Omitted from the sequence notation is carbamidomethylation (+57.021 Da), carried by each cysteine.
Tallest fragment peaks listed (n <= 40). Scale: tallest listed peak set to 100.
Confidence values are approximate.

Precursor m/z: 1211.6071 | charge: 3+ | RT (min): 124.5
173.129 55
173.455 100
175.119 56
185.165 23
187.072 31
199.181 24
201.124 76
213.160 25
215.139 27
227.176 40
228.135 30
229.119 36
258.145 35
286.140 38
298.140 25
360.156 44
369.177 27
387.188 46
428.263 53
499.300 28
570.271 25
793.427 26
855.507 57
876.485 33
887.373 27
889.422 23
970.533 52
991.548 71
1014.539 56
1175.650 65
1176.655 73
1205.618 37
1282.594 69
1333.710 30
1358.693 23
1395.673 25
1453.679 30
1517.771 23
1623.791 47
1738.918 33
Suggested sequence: SIGEVPFDAPCGAALLLM[Oxidation]NNNVYSIN[Deamidated]GEIKPGVR
How sure: toss-up
Neutral mass: 3631.799 Da
Peak identities:
* 173.129 = a2
* 175.119 = y1
* 201.124 = b2
* 258.145 = b3
* 286.140 = internal GEV
* 360.156 = internal PFD
* 369.177 = b4-H2O
* 387.188 = b4
* 428.263 = y4
* 570.271 = internal PCGAAL
* 855.507 = y8
* 970.533 = y9
* 1333.710 = y12

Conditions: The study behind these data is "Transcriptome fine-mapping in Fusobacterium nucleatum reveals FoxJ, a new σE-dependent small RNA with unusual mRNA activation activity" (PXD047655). In terms of species, the sample is from Fusobacterium nucleatum subsp. nucleatum ATCC 23726. The digestion used trypsin. Mass spectrometer Orbitrap Fusion, fragmentation HCD.